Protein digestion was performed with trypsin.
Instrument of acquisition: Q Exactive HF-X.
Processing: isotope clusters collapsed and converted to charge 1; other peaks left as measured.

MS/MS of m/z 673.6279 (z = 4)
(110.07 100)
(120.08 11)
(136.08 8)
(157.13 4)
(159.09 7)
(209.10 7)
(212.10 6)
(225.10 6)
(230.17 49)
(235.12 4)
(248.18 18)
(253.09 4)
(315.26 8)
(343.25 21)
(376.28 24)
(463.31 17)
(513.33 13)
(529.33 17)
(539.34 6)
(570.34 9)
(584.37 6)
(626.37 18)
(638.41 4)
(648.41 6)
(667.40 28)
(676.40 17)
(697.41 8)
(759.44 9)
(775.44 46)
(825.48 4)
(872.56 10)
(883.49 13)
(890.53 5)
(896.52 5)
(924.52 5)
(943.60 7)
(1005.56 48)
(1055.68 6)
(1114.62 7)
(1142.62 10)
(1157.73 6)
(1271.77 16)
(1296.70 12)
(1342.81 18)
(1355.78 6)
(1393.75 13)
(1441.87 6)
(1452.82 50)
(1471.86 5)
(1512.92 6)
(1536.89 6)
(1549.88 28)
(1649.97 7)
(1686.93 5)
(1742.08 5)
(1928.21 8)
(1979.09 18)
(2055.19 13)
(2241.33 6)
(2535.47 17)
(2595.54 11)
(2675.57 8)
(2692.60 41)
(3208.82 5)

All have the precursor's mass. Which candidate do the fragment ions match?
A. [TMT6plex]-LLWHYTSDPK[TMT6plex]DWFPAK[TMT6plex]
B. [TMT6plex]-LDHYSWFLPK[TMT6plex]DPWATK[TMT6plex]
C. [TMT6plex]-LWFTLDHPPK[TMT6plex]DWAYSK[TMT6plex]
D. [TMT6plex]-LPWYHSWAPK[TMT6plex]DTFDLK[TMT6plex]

Result: C, [TMT6plex]-LWFTLDHPPK[TMT6plex]DWAYSK[TMT6plex].

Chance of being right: 99%
Ions assigned: 376.28 is y1, 463.31 is y2, 626.37 is y3, 697.41 is y4, 883.49 is y5, 1355.78 is y7, 1452.82 is y8, 1549.88 is y9, 775.44 is y9^2, 1686.93 is y10, 343.25 is b1, 529.33 is b2, 676.40 is b3, 890.53 is b5, 1005.56 is b6, 1142.62 is b7, 759.44 is b4-18, 315.26 is a1, 648.41 is a3, 1114.62 is a7, 225.10 is internal DH-28, 235.12 is internal HP, 253.09 is internal DH, 570.34 is internal PK[TMT6plex]D, 667.40 is internal PPK[TMT6plex]D, 924.52 is internal PPK[TMT6plex]DWA, 110.07 is Imm-H, 120.08 is Imm-F, 136.08 is Imm-Y, 159.09 is Imm-W, 230.17 is intact tag